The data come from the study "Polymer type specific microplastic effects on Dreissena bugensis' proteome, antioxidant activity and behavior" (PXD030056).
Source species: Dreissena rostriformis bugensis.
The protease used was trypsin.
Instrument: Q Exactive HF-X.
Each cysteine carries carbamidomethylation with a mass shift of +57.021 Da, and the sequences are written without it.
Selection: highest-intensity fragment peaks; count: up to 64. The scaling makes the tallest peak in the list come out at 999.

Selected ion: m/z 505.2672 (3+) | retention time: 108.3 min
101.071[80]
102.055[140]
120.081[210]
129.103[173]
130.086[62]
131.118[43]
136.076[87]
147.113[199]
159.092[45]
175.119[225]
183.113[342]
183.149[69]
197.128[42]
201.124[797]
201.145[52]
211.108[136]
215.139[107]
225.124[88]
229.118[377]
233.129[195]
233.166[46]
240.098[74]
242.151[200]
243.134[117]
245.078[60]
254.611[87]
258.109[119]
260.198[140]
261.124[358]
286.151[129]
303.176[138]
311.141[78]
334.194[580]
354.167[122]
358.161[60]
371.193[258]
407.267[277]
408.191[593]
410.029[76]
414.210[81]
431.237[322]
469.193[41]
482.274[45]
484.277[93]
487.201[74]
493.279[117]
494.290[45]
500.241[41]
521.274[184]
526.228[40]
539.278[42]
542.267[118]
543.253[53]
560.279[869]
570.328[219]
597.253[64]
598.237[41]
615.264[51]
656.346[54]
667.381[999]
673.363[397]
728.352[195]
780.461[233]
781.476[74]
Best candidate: IQELEDLLEQQR, 99%
Molecular formula: C64H108N18O24
Monoisotopic mass: 1512.7784 Da
Precursor error: +0.9 ppm
Matched intensity: 32%
Cleavages seen: 9 of 11
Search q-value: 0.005
Protein match: Paramyosin (DPMN_112278, A0A9D4QQI0)
Residues whose order the peaks leave open: I1-Q2, E5-D6
Labelled peaks: 101.07: imm Q, 102.06: imm E, 175.12: y1, 225.12: b2-NH3, 242.15: b2, 286.15: y2-NH3, 303.18: y2, 354.17: b3-NH3, 358.16: int(LED), 371.19: b3, 414.21: y3-NH3, 431.24: y3, 484.28: b4, 487.20: int(ELED), 542.27: y4-H2O, 543.25: y4-NH3, 560.28: y4, 673.36: y5, 728.35: b6